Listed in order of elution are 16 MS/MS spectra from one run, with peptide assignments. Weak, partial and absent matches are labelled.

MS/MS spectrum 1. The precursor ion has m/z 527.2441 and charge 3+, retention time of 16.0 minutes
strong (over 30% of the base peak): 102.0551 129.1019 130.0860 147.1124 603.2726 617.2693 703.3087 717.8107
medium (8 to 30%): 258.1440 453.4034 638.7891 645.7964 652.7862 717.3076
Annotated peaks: 147.1124 -> y1, 617.2693 -> b10++, 652.7862 -> b11++, 717.3076 -> b12++, 129.1019 -> y1-H2O, 130.0860 -> y1-NH3, 258.1440 -> y2-H2O, 645.7964 -> y11-H2O++, 102.0551 -> immonium E, 717.8107 -> b12++ isotope
Proposed sequence: DRSEEERTTEAEK (confidence 0.90)
Precursor error: -1.1 ppm; Explained intensity: 80%; Backbone bonds with an ion: 3 of 12; Observed mass: 1578.710 Da

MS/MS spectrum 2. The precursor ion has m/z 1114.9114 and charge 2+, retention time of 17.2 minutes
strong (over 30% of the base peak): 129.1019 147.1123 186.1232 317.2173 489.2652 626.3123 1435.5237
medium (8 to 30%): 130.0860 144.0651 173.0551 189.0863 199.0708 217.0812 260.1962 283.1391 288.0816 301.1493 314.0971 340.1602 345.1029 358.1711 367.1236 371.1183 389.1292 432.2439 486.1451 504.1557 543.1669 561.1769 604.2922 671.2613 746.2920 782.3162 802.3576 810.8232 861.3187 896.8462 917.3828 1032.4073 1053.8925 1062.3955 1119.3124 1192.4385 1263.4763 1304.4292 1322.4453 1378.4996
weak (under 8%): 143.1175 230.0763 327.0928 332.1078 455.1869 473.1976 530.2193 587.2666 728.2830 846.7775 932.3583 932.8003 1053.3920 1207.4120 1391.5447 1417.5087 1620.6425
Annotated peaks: -
Proposed sequence: unknown
Observed mass: 2227.808 Da

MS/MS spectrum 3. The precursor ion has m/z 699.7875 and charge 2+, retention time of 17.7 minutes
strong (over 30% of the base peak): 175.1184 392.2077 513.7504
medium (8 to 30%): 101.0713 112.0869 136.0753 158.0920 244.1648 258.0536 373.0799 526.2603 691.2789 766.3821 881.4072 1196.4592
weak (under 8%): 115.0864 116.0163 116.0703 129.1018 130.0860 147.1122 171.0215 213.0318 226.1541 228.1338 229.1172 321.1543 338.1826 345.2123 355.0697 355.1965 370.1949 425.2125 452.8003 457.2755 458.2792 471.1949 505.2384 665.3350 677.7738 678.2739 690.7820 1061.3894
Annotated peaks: 175.1184 -> y1, 338.1826 -> y2, 425.2125 -> y3, 526.2603 -> y4, 392.2077 -> y6++, 513.7504 -> y8++, 258.0536 -> b2, 373.0799 -> b3, 1061.3894 -> b9, 158.0920 -> y1-NH3, 321.1543 -> y2-NH3, 665.3350 -> y5-NH3, 766.3821 -> y6-NH3, 881.4072 -> y7-NH3, 505.2384 -> y8-NH3++, 355.0697 -> b3-H2O, 690.7820 -> p-H2O++, 691.2789 -> p-NH3++, 101.0713 -> immonium Q, 112.0869 -> immonium R-NH3, 136.0753 -> immonium Y
Proposed sequence: C(cam)N(-nh3)DQDTRTSYR (confidence 0.75); else something else (confidence 0.25)
Observed mass: 1397.560 Da

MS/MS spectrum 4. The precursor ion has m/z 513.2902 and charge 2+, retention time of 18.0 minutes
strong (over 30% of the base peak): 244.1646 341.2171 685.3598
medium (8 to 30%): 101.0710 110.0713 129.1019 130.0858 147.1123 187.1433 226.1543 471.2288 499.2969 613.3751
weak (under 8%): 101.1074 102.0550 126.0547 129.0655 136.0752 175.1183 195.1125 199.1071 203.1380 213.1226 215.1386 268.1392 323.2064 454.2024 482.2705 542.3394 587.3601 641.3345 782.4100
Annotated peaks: 147.1123 -> y1, 244.1646 -> y2, 341.2171 -> y3, 215.1386 -> b2, 499.2969 -> b4, 685.3598 -> b6, 782.4100 -> b7, 129.1019 -> y1-H2O, 130.0858 -> y1-NH3, 226.1543 -> y2-H2O, 323.2064 -> y3-H2O, 482.2705 -> b4-NH3, 187.1433 -> a2, 195.1125 -> int PP, 471.2288 -> int QRAD, 101.0710 -> immonium Q, 101.1074 -> immonium K
Proposed sequence: TLQRADPPK (confidence 0.99)
Precursor error: -0.7 ppm; Explained intensity: 80%; Backbone bonds with an ion: 5 of 8; Observed mass: 1024.566 Da; Peptide ends: one end was not made by the enzyme

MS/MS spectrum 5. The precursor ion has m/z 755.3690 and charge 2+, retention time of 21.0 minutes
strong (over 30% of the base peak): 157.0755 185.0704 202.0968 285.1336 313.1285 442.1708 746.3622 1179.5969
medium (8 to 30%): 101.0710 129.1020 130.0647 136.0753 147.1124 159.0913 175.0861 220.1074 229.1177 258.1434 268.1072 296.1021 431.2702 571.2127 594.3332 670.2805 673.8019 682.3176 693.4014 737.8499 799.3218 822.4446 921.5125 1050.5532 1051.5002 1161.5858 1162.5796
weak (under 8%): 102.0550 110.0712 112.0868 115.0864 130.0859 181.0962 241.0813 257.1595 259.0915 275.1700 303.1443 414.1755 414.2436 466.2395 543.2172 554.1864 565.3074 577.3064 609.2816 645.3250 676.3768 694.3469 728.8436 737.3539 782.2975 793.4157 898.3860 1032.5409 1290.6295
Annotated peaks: 147.1124 -> y1, 275.1700 -> y2, 431.2702 -> y3, 594.3332 -> y4, 693.4014 -> y5, 822.4446 -> y6, 921.5125 -> y7, 1050.5532 -> y8, 1179.5969 -> y9, 682.3176 -> b10++, 129.1020 -> y1-H2O, 130.0859 -> y1-NH3, 257.1595 -> y2-H2O, 258.1434 -> y2-NH3, 414.2436 -> y3-NH3, 577.3064 -> y4-NH3, 676.3768 -> y5-NH3, 1032.5409 -> y8-H2O, 1161.5858 -> y9-H2O, 1162.5796 -> y9-NH3, 1290.6295 -> y10-NH3, 645.3250 -> y10-H2O++, 313.1285 -> b2-H2O, 442.1708 -> b3-H2O, 571.2127 -> b4-H2O, 670.2805 -> b5-H2O, 799.3218 -> b6-H2O, 898.3860 -> b7-H2O, 609.2816 -> b9-H2O++, 673.8019 -> b10-NH3++, 175.0861 -> a1, 303.1443 -> a2, 746.3622 -> p-H2O++, 229.1177 -> int EV, 241.0813 -> int EE-H2O, 259.0915 -> int EE, 101.0710 -> immonium Q, 102.0550 -> immonium E, 112.0868 -> immonium R-NH3, 136.0753 -> immonium Y, 159.0913 -> immonium W
Proposed sequence: W(ox)QEEVEVYRQK (confidence 0.40); else QW(ox)EEVEVYRQK (confidence 0.35); else something else (confidence 0.25)
Two adjacent residues could be the other way round.
Observed mass: 1508.723 Da

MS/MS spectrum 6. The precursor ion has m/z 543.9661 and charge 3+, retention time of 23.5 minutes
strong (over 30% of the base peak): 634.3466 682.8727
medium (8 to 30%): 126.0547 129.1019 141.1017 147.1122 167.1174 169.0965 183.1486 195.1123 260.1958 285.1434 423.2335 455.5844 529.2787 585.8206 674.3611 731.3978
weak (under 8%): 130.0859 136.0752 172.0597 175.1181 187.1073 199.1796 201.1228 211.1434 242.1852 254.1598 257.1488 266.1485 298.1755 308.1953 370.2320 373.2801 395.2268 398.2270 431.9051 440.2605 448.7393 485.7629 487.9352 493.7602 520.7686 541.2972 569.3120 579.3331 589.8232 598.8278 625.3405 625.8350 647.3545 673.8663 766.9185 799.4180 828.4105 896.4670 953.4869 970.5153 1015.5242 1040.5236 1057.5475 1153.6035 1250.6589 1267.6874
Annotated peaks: 147.1122 -> y1, 541.2972 -> y8++, 589.8232 -> y9++, 682.8727 -> y11++, 455.5844 -> y11+++, 731.3978 -> y12++, 487.9352 -> y12+++, 169.0965 -> b2, 266.1485 -> b3, 129.1019 -> y1-H2O, 130.0859 -> y1-NH3, 673.8663 -> y11-H2O++, 674.3611 -> y11-NH3++, 141.1017 -> a2, 440.2605 -> int SVPR
Proposed sequence: APPSVPRRPQ(-nh3)IDWK (confidence 0.35); else something else (confidence 0.65)
Observed mass: 1628.876 Da

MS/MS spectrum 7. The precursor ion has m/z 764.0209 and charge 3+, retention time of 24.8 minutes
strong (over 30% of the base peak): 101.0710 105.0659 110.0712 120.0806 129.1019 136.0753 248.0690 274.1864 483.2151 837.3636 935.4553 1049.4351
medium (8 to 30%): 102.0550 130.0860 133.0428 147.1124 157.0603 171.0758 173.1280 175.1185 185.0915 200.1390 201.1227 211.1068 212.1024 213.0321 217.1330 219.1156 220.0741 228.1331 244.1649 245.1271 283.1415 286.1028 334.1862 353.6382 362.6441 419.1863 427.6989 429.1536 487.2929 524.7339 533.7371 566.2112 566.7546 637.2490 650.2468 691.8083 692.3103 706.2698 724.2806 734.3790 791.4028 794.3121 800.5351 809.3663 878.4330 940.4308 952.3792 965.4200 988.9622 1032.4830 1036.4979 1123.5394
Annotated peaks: 175.1185 -> y1, 274.1864 -> y2, 734.3790 -> y6, 791.4028 -> y7, 878.4330 -> y8, 935.4553 -> y9, 1036.4979 -> y10, 1123.5394 -> y11, 429.1536 -> b3, 566.2112 -> b4, 637.2490 -> b5, 724.2806 -> b6, 362.6441 -> b6++, 837.3636 -> b7, 419.1863 -> b7++, 965.4200 -> b8, 483.2151 -> b8++, 533.7371 -> b9++, 706.2698 -> b6-H2O, 353.6382 -> b6-H2O++, 1049.4351 -> b9-NH3, 524.7339 -> b9-H2O++, 809.3663 -> a7, 173.1280 -> int SL-CO, 201.1227 -> int SL, 217.1330 -> int PF-CO, 245.1271 -> int PF, 101.0710 -> immonium Q, 102.0550 -> immonium E, 110.0712 -> immonium H, 120.0806 -> immonium F
Proposed sequence: C(pyrocam)ERHASLQTTSTGSGPFTDVR (confidence 0.70); else something else (confidence 0.30)
Observed mass: 2289.041 Da

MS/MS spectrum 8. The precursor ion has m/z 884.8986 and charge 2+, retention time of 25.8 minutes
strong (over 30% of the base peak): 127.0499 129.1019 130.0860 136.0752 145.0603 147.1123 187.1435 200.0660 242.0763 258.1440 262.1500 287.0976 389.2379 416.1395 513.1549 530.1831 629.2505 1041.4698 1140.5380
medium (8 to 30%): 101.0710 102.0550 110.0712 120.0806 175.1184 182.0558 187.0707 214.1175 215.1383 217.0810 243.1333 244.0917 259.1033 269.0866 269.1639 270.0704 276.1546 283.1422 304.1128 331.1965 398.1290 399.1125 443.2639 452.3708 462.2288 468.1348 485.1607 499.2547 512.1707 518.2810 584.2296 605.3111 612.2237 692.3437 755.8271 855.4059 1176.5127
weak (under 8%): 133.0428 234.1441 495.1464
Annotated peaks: 147.1123 -> y1, 276.1546 -> y2, 389.2379 -> y3, 518.2810 -> y4, 605.3111 -> y5, 692.3437 -> y6, 855.4059 -> y7, 1041.4698 -> y9, 1140.5380 -> y10, 287.0976 -> b2, 416.1395 -> b3, 530.1831 -> b4, 629.2505 -> b5, 129.1019 -> y1-H2O, 130.0860 -> y1-NH3, 258.1440 -> y2-H2O, 269.0866 -> b2-H2O, 270.0704 -> b2-NH3, 398.1290 -> b3-H2O, 399.1125 -> b3-NH3, 512.1707 -> b4-H2O, 513.1549 -> b4-NH3, 612.2237 -> b5-NH3, 145.0603 -> a1, 259.1033 -> a2, 187.0707 -> int GE, 214.1175 -> int NV, 215.1383 -> int EL-CO, 217.0810 -> int SE, 243.1333 -> int EL, 244.0917 -> int NE, 304.1128 -> int SSE, 102.0550 -> immonium E, 136.0752 -> immonium Y
Proposed sequence: D(cam)NENVVGEYSSELEK (confidence 0.40); else (cam)-DNENVVGEYSSELEK (confidence 0.15); else something else (confidence 0.45)
The peaks do not settle the modification site.
Observed mass: 1767.783 Da

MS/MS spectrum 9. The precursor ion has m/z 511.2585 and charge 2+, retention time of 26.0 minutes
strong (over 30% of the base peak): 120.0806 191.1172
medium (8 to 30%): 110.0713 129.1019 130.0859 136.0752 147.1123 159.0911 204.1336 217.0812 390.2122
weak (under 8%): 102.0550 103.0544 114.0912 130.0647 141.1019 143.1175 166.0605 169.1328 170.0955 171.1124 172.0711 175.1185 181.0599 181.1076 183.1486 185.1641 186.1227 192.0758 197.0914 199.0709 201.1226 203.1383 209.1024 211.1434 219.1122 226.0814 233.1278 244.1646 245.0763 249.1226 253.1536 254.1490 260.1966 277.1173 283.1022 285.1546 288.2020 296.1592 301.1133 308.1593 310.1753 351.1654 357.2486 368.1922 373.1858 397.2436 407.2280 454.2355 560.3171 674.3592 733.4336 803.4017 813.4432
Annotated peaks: 147.1123 -> y1, 204.1336 -> y2, 390.2122 -> y3, 560.3171 -> y5, 674.3592 -> y6, 803.4017 -> y7, 219.1122 -> b2, 129.1019 -> y1-H2O, 130.0859 -> y1-NH3, 186.1227 -> y2-H2O, 373.1858 -> y3-NH3, 191.1172 -> a2, 143.1175 -> int GL-CO, 171.1124 -> int GL, 172.0711 -> int NG, 249.1226 -> int FE-CO, 277.1173 -> int FE, 283.1022 -> int ENG-H2O, 285.1546 -> int NGL, 301.1133 -> int ENG, 102.0550 -> immonium E, 120.0806 -> immonium F, 159.0911 -> immonium W
Proposed sequence: AFENGLWGK (confidence 0.99)
Precursor error: -0.4 ppm; Explained intensity: 67%; Backbone bonds with an ion: 6 of 8; Protein: 10-formyltetrahydrofolate dehydrogenase (ALDH1L1, H9H007); Observed mass: 1020.502 Da; Peptide ends: one end was not made by the enzyme

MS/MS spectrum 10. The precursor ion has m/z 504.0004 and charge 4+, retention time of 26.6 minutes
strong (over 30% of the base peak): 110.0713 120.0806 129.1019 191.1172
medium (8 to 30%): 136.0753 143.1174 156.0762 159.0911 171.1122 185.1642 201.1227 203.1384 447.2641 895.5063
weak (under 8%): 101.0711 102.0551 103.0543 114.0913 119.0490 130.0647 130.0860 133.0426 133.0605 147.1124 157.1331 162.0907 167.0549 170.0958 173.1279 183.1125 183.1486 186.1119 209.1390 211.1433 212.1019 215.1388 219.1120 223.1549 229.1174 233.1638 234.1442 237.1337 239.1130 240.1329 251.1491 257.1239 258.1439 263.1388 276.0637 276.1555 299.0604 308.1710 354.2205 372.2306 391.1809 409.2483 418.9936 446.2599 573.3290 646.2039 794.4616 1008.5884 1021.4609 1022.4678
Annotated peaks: 156.0762 -> y1, 794.4616 -> y6, 895.5063 -> y7, 1008.5884 -> y8, 573.3290 -> y9++, 219.1120 -> b2, 191.1172 -> a2, 101.0711 -> immonium Q, 110.0713 -> immonium H, 120.0806 -> immonium F, 133.0426 -> immonium C(cam)
Proposed sequence: AFLDC(cam)C(cam)THITQLRLQH (confidence 0.90)
Precursor error: +0.2 ppm; Explained intensity: 40%; Backbone bonds with an ion: 6 of 15; Protein: Complement C3 (C3, A0A9L0RG95); Observed mass: 2011.972 Da; Peptide ends: one end was not made by the enzyme

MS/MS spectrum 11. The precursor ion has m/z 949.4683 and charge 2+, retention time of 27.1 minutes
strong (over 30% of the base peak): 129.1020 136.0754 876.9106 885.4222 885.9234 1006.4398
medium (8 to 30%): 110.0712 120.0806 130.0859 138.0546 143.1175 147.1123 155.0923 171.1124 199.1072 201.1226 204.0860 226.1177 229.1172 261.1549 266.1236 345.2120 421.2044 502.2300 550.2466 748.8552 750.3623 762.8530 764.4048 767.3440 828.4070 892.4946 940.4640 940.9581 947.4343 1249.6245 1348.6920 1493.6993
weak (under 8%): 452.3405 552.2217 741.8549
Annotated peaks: 147.1123 -> y1, 261.1549 -> y2, 892.4946 -> y7, 1249.6245 -> y10, 1348.6920 -> y11, 171.1124 -> b2, 421.2044 -> b4, 550.2466 -> b5, 1006.4398 -> b9, 762.8530 -> b13++, 129.1020 -> y1-H2O, 130.0859 -> y1-NH3, 143.1175 -> a2, 940.4640 -> p-H2O++, 940.9581 -> p-NH3++, 120.0806 -> immonium F
Proposed sequence: GLIDEVNQDFTNRINK, carrying a sodium ion in place of a proton (+21.982 Da) at an undetermined site (confidence 0.90)
Protein: Fibrinogen alpha chain (FGA, A0A3Q2HTG2); Observed mass: 1896.922 Da

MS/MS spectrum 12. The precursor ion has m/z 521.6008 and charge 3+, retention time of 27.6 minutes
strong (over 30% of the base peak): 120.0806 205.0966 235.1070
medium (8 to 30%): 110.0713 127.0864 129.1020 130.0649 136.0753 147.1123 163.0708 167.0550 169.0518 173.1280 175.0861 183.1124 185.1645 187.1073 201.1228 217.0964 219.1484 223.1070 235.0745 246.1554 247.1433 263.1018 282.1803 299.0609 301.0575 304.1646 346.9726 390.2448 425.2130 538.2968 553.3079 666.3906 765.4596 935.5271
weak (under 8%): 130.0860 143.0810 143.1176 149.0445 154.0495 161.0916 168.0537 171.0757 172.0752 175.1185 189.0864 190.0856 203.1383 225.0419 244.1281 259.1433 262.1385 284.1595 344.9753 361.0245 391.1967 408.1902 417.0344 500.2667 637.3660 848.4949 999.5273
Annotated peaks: 147.1123 -> y1, 390.2448 -> y3, 553.3079 -> y4, 666.3906 -> y5, 765.4596 -> y6, 999.5273 -> y8, 500.2667 -> y8++, 263.1018 -> b2, 129.1020 -> y1-H2O, 130.0860 -> y1-NH3, 848.4949 -> y7-CH4SO, 935.5271 -> y8-CH4SO, 235.1070 -> a2, 120.0806 -> immonium F, 136.0753 -> immonium Y
Proposed sequence: DFTSLSM(ox)VLYSRK (confidence 0.95)
Precursor error: -0.3 ppm; Explained intensity: 39%; Backbone bonds with an ion: 7 of 12; Observed mass: 1561.781 Da; Peptide ends: one end was not made by the enzyme

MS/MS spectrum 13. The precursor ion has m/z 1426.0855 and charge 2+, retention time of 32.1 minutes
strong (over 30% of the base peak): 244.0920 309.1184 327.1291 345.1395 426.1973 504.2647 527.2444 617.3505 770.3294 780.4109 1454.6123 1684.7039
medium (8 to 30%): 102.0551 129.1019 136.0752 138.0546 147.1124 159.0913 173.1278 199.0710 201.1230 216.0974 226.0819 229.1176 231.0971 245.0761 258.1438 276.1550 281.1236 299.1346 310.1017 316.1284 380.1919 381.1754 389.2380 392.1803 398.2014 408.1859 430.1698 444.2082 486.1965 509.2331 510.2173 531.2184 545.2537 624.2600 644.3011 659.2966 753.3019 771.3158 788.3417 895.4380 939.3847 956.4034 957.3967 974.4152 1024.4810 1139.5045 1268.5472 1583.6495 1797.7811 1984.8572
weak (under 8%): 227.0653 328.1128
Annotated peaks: 147.1124 -> y1, 276.1550 -> y2, 389.2380 -> y3, 504.2647 -> y4, 617.3505 -> y5, 780.4109 -> y6, 895.4380 -> y7, 1024.4810 -> y8, 1139.5045 -> y9, 1268.5472 -> y10, 939.3847 -> y15++, 244.0920 -> b2, 345.1395 -> b3, 444.2082 -> b4, 545.2537 -> b5, 659.2966 -> b6, 788.3417 -> b7, 974.4152 -> b8, 129.1019 -> y1-H2O, 258.1438 -> y2-H2O, 226.0819 -> b2-H2O, 227.0653 -> b2-NH3, 327.1291 -> b3-H2O, 328.1128 -> b3-NH3, 426.1973 -> b4-H2O, 527.2444 -> b5-H2O, 770.3294 -> b7-H2O, 771.3158 -> b7-NH3, 956.4034 -> b8-H2O, 957.3967 -> b8-NH3, 102.0551 -> a1, 216.0974 -> a2, 173.1278 -> int TV-CO, 201.1230 -> int TV, 229.1176 -> int LD, 245.0761 -> int ED, 316.1284 -> int EW, 392.1803 -> int DYL, 430.1698 -> int NEW, 531.2184 -> int TNEW, 136.0752 -> immonium Y, 159.0913 -> immonium W
Proposed sequence: ENTVTNEWIT(ph)EGEEDEDYLDLEK (confidence 0.85); else something else (confidence 0.15)
Precursor error: -2.8 ppm; Explained intensity: 71%; Backbone bonds with an ion: 17 of 22; Protein: Serpin family D member 1 (SERPIND1, F7BM31); Observed mass: 2850.156 Da

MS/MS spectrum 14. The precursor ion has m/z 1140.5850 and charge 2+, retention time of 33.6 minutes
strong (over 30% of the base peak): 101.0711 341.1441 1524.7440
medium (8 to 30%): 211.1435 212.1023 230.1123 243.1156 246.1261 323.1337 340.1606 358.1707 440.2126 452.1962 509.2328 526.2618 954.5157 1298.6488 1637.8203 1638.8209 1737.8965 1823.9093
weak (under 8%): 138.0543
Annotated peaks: 954.5157 -> y7, 1298.6488 -> y11, 1524.7440 -> y13, 1637.8203 -> y14, 1823.9093 -> y16, 230.1123 -> b2, 358.1707 -> b3, 212.1023 -> b2-H2O, 340.1606 -> b3-H2O, 341.1441 -> b3-NH3, 440.2126 -> b4-NH3, 526.2618 -> b5-H2O, 101.0711 -> a1, 211.1435 -> int LP, 1638.8209 -> y14 isotope
Proposed sequence: QTQVSVLPEGGETPLFRQFF (confidence 0.90)
Precursor error: -1.4 ppm; Explained intensity: 75%; Backbone bonds with an ion: 7 of 19; Protein: Gelsolin (GSN, Q28372); Observed mass: 2279.155 Da; Peptide ends: one end was not made by the enzyme

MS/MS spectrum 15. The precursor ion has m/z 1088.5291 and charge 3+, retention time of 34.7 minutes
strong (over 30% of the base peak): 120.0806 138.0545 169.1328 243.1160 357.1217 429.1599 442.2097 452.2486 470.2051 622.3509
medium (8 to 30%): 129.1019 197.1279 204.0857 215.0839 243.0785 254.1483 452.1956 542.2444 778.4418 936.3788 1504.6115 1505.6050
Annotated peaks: 452.2486 -> y4, 622.3509 -> y6, 778.4418 -> y8, 243.0785 -> b2, 357.1217 -> b3, 470.2051 -> b4, 1504.6115 -> b13, 129.1019 -> y1-H2O, 452.1956 -> b4-H2O, 215.0839 -> a2, 442.2097 -> a4, 169.1328 -> int PV-CO, 197.1279 -> int PV, 254.1483 -> int PVG, 120.0806 -> immonium F, 1505.6050 -> b13 isotope
Proposed sequence: C(pyrocam)VNLAPGFRC(cam)DAC(cam)PVGFSGPVLQGVGISFAK (confidence 0.40); else something else (confidence 0.60)
Observed mass: 3262.565 Da

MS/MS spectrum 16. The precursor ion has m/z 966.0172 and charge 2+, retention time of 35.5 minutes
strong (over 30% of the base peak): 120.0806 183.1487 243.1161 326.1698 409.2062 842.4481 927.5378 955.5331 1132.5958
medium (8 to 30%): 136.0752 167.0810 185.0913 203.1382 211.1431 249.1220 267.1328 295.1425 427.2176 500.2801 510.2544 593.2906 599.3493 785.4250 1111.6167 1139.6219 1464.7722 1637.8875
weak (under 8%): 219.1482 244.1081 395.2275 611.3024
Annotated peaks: 267.1328 -> y2, 500.2801 -> b4, 599.3493 -> b5, 785.4250 -> b6, 842.4481 -> b7, 955.5331 -> b8, 1139.6219 -> b10, 1464.7722 -> b13, 249.1220 -> y2-H2O, 927.5378 -> a8, 1111.6167 -> a10, 167.0810 -> int PS-H2O, 183.1487 -> int IP-CO, 185.0913 -> int PS, 211.1431 -> int IP, 244.1081 -> int WG, 326.1698 -> int PID, 395.2275 -> int IPSP, 427.2176 -> int PIDT, 510.2544 -> int PSPID, 611.3024 -> int PSPIDT, 120.0806 -> immonium F
Proposed sequence: RITEVWGIPSPIDTVFT (confidence 0.99)
Precursor error: -0.1 ppm; Explained intensity: 75%; Backbone bonds with an ion: 8 of 16; Protein: SMB domain-containing protein (F6VTD3); Observed mass: 1930.020 Da; Peptide ends: one end was not made by the enzyme

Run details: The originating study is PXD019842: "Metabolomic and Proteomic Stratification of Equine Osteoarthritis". This one is from Equus caballus. Experimental condition: material: synovial fluid; extract: ProteoMiner depleted. The digestion used trypsin. The instrument in this experiment was Q Exactive.